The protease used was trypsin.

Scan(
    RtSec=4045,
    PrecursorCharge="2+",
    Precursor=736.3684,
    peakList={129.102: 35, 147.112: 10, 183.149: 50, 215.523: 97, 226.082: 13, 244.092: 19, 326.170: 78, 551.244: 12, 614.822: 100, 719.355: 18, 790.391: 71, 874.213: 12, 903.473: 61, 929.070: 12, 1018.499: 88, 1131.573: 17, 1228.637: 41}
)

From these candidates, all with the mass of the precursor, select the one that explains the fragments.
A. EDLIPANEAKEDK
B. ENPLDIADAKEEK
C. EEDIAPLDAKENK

B, that is, ENPLDIADAKEEK. Matched b and y ions: 2 for A, 8 for B and 1 for C.

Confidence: firm
Assignments: y1 147.112; y6 719.355; y7 790.391; y8 903.473; y9 1018.499; y11 1228.637; y11²⁺ 614.822; b2 244.092; y1-H2O 129.102; b2-H2O 226.082; b5-H2O 551.244; internal-PLD 326.170